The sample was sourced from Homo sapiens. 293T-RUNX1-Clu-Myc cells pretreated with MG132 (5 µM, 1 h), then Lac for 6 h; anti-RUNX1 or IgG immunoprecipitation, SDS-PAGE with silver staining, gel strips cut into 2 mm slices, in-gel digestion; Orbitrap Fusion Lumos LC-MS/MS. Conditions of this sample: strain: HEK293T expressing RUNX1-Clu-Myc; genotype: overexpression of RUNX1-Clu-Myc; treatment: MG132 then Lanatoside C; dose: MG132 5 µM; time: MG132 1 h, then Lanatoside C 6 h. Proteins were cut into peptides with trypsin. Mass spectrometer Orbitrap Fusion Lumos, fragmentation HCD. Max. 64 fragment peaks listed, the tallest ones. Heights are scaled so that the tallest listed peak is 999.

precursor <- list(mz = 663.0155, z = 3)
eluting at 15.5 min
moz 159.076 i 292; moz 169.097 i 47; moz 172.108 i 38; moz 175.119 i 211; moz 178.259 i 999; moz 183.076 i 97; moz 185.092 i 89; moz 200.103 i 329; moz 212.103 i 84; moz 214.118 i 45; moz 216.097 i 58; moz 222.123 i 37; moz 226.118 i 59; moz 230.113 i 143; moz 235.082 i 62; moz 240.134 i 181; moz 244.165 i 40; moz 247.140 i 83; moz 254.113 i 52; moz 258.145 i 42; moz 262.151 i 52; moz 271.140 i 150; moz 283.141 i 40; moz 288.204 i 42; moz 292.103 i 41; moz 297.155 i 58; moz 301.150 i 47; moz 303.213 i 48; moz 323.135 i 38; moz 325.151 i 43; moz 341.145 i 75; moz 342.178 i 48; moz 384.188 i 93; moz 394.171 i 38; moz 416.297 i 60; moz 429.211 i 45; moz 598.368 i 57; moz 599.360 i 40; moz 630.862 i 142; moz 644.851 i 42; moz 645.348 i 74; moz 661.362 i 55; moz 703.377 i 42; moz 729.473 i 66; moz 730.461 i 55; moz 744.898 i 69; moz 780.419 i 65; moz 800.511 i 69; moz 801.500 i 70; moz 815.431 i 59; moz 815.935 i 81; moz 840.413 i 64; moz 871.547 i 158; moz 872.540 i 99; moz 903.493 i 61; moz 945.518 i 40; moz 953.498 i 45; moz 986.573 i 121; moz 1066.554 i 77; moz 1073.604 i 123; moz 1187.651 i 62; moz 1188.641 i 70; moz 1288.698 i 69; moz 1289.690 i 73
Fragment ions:
- 303.21: y2
- 416.30: y3
- 729.47: y6
- 800.51: y7
- 871.55: y8
- 986.57: y9
- 1073.60: y10
- 1187.65: y11
- 1288.70: y12
- 644.85: y12++
- 815.43: y16++
- 159.08: b2
- 230.11: b3
- 429.21: b5
- 212.10: b3-H2O
- 341.15: b4-NH3
- 200.10: AAG internal
- 214.12: AAA internal
- 271.14: AAQ internal
- 283.14: AQT-H2O internal
- 301.15: AQT internal
- 342.18: AAQA internal
- 815.94: y16++ iso1
Match: SAAQAAAQTNSN[+0.9840]AAGKQLRK
Assignment confidence: good
Monoisotopic mass: 1986.0243 Da
Error: +0.2 ppm
Explained intensity: 38%
Species: Homo sapiens
Neutral mass: 1986.025 Da
Residues whose order the peaks leave open: S1-A2, A6-Q8, G15-Q17, R19-K20